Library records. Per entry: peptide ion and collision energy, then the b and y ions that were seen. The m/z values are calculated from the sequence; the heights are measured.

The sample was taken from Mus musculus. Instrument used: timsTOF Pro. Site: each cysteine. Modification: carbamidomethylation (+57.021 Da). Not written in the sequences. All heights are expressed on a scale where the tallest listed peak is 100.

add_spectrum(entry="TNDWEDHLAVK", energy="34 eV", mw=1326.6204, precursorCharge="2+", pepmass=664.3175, mz_values=[317.22, 331.12, 430.30, 517.20, 567.36, 646.25, 682.39, 761.27, 811.43, 898.33, 997.51, 1011.42, 1082.45], intensity_values=[90, 75, 63, 23, 45, 48, 28, 9, 100, 5, 45, 24, 38], annotation=["y3", "b3", "y4", "b4", "y5", "b5", "y6", "b6", "y7", "b7", "y8", "b8", "b9"])

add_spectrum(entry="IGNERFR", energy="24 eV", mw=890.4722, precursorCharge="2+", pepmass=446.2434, mz_values=[322.19, 414.20, 478.29, 570.30, 607.33, 717.37, 721.37, 778.40], intensity_values=[42, 13, 27, 21, 35, 30, 16, 100], annotation=["y2", "b4", "y3", "b5", "y4", "b6", "y5", "y6"])

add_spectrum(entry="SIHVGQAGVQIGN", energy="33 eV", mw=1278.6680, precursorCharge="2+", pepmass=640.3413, mz_values=[303.17, 338.18, 431.22, 437.25, 494.27, 530.29, 587.31, 622.33, 658.35, 693.37, 750.39, 849.46, 977.52, 1079.56, 1090.60], intensity_values=[44, 53, 78, 49, 67, 33, 40, 76, 24, 39, 91, 65, 100, 33, 63], annotation=["y3", "b3", "y4", "b4", "b5", "y5", "y6", "b6", "y7", "b7", "b8", "b9", "b10", "y11", "b11"])

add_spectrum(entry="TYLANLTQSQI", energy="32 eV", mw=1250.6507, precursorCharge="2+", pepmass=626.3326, mz_values=[347.19, 378.20, 449.24, 475.25, 563.28, 576.30, 777.41, 803.43, 987.55, 992.50], intensity_values=[25, 100, 62, 32, 40, 8, 15, 38, 16, 33], annotation=["y3", "b3", "b4", "y4", "b5", "y5", "b7", "y7", "y9", "b9"])

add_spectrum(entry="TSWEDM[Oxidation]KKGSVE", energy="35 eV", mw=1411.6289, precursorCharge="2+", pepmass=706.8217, mz_values=[504.21, 519.28, 647.37, 794.41, 909.43, 1022.46, 1038.48], intensity_values=[16, 58, 71, 100, 7, 26, 51], annotation=["b4", "y5", "y6", "y7", "y8", "b8", "y9"])

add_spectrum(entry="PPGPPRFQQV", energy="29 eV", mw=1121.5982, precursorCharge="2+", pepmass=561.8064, mz_values=[374.20, 774.43, 871.48, 877.47, 928.50, 1005.53, 1025.55], intensity_values=[62, 58, 61, 60, 100, 24, 23], annotation=["y3", "y6", "y7", "b8", "y8", "b9", "y9"])

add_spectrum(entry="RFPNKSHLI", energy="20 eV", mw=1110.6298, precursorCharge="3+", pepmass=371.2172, mz_values=[304.18, 356.21, 382.24, 401.23, 434.23, 469.28, 490.77, 515.27, 597.37, 643.37, 711.41, 730.40], intensity_values=[73, 33, 14, 36, 100, 11, 44, 64, 69, 20, 22, 26], annotation=["b2", "y6++", "y3", "b3", "b7++", "y4", "b8++", "b4", "y5", "b5", "y6", "b6"])

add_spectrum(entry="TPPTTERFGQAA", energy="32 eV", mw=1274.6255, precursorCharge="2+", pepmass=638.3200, mz_values=[296.16, 397.21, 498.26, 627.30, 649.34, 778.38, 783.40, 879.43, 930.47, 980.48, 987.49, 1077.53], intensity_values=[11, 10, 42, 22, 8, 25, 10, 28, 18, 40, 17, 100], annotation=["b3", "b4", "b5", "b6", "y6", "y7", "b7", "y8", "b8", "y9", "b9", "y10"])

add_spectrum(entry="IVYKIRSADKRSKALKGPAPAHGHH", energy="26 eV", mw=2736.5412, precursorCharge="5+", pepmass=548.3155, mz_values=[328.16, 350.16, 412.20, 440.71, 487.22, 523.80, 558.25, 655.31, 726.34, 823.40, 865.53, 880.42, 1046.60], intensity_values=[41, 54, 27, 43, 28, 40, 40, 100, 39, 27, 32, 28, 27], annotation=["y6++", "y3", "y8++", "y9++", "y4", "b9++", "y5", "y6", "y7", "y8", "b15++", "y9", "b9"])

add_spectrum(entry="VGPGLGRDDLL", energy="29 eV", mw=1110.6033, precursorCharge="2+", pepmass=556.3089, mz_values=[311.17, 424.26, 481.28, 631.34, 637.38, 688.36, 752.40, 801.45, 858.47, 867.43, 955.52, 980.52, 1012.54], intensity_values=[19, 23, 23, 17, 21, 70, 17, 25, 100, 33, 33, 23, 83], annotation=["b4", "b5", "b6", "y5", "b7", "y6", "b8", "y7", "y8", "b9", "y9", "b10", "y10"])

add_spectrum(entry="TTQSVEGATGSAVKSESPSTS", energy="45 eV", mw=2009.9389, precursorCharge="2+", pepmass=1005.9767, mz_values=[331.16, 391.18, 418.19, 478.21, 517.26, 607.26, 646.30, 694.29, 703.33, 774.36, 822.38, 875.41, 921.45, 932.43, 992.49, 1019.46, 1079.52, 1090.50], intensity_values=[34, 100, 75, 60, 57, 7, 49, 52, 33, 35, 88, 31, 28, 30, 23, 51, 33, 12], annotation=["b3", "y4", "b4", "y5", "b5", "y6", "b6", "y7", "b7", "b8", "y8", "b9", "y9", "b10", "y10", "b11", "y11", "b12"])

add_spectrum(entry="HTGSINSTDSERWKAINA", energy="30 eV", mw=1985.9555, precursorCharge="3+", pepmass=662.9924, mz_values=[305.65, 317.18, 383.17, 388.22, 399.69, 429.75, 496.25, 516.31, 537.79, 595.30, 610.29, 643.29, 645.83, 697.33, 702.39, 736.33, 746.36, 798.37, 800.38, 802.90, 835.90, 846.42, 874.93, 892.44, 913.40, 925.46, 987.54, 1074.57], intensity_values=[60, 36, 56, 20, 44, 45, 40, 11, 96, 77, 36, 27, 12, 29, 25, 36, 48, 24, 98, 31, 43, 27, 100, 53, 16, 41, 31, 5], annotation=["b6++", "y3", "b4", "y4", "b8++", "y7++", "b5", "y5", "y9++", "y10++", "b6", "b12++", "y11++", "b7", "y6", "b13++", "y13++", "b8", "b14++", "y14++", "b15++", "y15++", "y16++", "b16++", "b9", "y17++", "y8", "y9"])

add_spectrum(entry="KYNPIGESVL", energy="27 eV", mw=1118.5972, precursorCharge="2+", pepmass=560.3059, mz_values=[406.21, 503.26, 504.27, 616.35, 617.35, 673.37, 714.40, 802.41, 889.44, 988.51, 991.51], intensity_values=[23, 34, 28, 26, 59, 56, 48, 97, 100, 57, 43], annotation=["b3", "b4", "y5", "b5", "y6", "b6", "y7", "b7", "b8", "b9", "y9"])